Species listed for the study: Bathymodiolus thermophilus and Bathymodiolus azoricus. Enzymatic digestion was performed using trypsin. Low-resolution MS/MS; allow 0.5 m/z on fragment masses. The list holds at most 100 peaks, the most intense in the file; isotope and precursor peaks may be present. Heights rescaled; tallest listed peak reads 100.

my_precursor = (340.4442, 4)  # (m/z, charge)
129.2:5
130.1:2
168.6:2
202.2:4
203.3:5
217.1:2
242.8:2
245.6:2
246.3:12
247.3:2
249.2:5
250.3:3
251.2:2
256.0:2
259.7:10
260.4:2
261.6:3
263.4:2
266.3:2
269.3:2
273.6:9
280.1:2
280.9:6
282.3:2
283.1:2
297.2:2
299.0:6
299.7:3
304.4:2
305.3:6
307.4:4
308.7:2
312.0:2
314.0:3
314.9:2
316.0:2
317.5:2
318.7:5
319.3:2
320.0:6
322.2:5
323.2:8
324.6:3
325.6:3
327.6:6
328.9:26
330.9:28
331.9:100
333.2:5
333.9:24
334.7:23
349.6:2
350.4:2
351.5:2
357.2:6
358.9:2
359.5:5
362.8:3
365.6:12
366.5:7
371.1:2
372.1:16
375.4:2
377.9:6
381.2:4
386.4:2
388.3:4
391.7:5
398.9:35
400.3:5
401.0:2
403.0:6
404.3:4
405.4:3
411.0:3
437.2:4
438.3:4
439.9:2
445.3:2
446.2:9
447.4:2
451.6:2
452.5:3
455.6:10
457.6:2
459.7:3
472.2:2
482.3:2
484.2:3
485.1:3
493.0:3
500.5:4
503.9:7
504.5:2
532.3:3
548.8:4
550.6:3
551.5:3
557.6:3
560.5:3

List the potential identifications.
1. KHSPLVHNAEVK | almost certain

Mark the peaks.
- y2+, 246.3
- b9+++, 328.9
- b6++, 331.9
- b10+++, 372.1
- y7++, 398.9
- y4+, 446.2
- y8++, 455.6

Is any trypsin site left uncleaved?
The enzyme failed to cut after K1, giving a count of 1.

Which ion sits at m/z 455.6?
m/z 455.6 is due to y8++, that is, the last 8 residues (LVHNAEVK), charge 2+.

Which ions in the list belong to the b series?
b6, b9 and b10.